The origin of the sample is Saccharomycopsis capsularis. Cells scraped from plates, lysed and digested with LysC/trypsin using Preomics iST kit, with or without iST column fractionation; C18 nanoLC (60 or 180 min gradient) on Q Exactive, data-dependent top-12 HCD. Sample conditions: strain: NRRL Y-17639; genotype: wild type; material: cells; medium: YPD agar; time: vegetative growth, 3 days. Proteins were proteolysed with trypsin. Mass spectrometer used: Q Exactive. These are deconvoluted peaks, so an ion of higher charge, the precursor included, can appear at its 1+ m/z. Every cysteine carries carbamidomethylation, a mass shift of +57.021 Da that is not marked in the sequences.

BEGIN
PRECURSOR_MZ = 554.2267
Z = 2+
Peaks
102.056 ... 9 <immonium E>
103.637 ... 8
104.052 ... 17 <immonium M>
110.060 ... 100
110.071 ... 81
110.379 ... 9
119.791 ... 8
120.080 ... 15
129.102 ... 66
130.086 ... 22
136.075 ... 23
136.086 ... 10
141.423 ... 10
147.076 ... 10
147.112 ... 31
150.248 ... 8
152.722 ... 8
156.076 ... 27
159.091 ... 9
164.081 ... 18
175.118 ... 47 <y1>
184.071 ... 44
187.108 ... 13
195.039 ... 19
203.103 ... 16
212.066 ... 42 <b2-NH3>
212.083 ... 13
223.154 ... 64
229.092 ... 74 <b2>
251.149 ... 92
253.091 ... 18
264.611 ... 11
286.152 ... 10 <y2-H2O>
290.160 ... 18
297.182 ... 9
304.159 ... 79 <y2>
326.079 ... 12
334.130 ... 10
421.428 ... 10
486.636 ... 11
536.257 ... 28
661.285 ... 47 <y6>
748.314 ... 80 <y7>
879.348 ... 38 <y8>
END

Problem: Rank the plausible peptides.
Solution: NNMSGANDER, 99%

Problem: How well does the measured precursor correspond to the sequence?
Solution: The calculated m/z equals 554.2278; accordingly, the error equals -2.0 ppm.

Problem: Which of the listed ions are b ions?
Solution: b2.

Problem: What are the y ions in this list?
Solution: y1, y2, y6, y7 and y8.